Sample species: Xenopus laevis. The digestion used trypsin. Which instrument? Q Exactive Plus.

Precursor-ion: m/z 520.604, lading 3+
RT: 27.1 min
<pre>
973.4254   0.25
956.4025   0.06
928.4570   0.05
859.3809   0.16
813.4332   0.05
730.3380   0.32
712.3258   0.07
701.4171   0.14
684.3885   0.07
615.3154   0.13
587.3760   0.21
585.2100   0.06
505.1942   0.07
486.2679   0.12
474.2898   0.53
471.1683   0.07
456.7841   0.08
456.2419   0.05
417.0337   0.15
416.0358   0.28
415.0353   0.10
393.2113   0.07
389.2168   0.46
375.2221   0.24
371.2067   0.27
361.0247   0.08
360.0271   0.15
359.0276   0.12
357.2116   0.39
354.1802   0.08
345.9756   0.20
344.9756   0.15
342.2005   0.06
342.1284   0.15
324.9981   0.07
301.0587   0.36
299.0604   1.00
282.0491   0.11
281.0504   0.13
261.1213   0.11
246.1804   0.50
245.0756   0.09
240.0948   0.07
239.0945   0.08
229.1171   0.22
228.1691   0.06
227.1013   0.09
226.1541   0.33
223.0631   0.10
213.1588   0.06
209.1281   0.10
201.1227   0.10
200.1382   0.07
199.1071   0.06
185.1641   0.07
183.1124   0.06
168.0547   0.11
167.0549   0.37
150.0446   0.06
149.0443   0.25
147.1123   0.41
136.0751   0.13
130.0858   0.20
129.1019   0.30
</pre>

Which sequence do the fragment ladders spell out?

Precursor m/z = 520.604, charge = 3+, neutral mass = 1558.790 Da.

y ladder from the C-terminus, baseline water + proton = 19.018:
y1 147.1123: +128.0945 = K
y2 246.1804: +99.0681 = V
y3 375.2221: +129.0417 = E
y4 474.2898: +99.0677 = V
y5 587.3760: +113.0862 = L/I
y6 701.4171: +114.0411 = N
From the last y ion to the whole peptide (MH+): 858.38 = a gap of unknown composition

From a start of one proton (1.007), the b ions read from the N-terminal end:
b2 226.1541: +225.1468 = possibly K + P (order not shown)
b3 389.2168: +163.0627 = Y
b4 486.2679: +97.0511 = P
b5 615.3154: +129.0475 = E
b6 730.3380: +115.0226 = D
b7 859.3809: +129.0429 = E
b8 973.4254: +114.0445 = N

Sequence with mass gaps: <225.1468>YPEDENLVEVK. Any L could be I.

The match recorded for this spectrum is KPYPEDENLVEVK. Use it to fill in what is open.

Gap 225.1468 -> KP (225.148)
Whole peptide: calculated 1558.788 Da, measured 1558.790.

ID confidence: 99%
Annotation: 129.1019 y1-18 | 130.0858 y1-17 | 136.0751 Y immonium | 147.1123 y1 | 185.1641 int. LV-28 | 199.1071 int. PE-28 | 201.1227 int. VE-28 | 209.1281 b2-17 | 213.1588 int. LV | 226.1541 b2 | 227.1013 int. PE | 228.1691 y2-18 | 229.1171 int. VE | 245.0756 int. ED | 246.1804 y2 | 261.1213 int. PY | 342.1284 int. PED | 342.2005 int. LVE | 357.2116 y3-18 | 371.2067 b3-18 | 375.2221 y3 | 389.2168 b3 | 456.2419 int. ENLV | 471.1683 int. PEDE | 474.2898 y4 | 486.2679 b4 | 505.1942 int. YPED | 585.2100 int. PEDEN | 587.3760 y5 | 615.3154 b5 | 684.3885 y6-17 | 701.4171 y6 | 712.3258 b6-18 | 730.3380 b6 | 813.4332 y7-17 | 859.3809 b7 | 928.4570 y8-17 | 956.4025 b8-17 | 973.4254 b8